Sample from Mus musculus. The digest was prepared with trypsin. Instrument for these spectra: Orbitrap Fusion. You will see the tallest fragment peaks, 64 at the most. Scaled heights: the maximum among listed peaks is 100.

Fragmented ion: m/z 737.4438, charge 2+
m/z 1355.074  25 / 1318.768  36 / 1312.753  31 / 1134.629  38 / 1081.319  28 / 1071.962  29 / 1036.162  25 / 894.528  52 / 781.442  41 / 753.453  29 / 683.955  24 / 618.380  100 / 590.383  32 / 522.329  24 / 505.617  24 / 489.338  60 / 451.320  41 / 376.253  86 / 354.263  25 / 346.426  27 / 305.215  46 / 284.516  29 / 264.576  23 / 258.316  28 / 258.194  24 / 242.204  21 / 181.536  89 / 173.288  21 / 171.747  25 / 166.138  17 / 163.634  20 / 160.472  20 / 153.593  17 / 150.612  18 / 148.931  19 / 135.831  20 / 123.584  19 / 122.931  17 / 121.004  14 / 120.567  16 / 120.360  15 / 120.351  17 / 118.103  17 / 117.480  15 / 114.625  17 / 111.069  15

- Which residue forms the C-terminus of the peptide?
  K, lysine.

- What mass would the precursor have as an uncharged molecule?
  1472.873 Da, which is the difference m/z − 1.00728 multiplied by 2.

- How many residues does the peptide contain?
  7 residues.

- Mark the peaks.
  whole tag	305.215
b1	376.253
y1	451.320
b2	489.338
a3	590.383
b3	618.380
a4	753.453
b4	781.442
b5	894.528

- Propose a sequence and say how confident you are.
  1. [TMTpro]-ALEYIEK[TMTpro] [0.98]

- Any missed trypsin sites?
  None.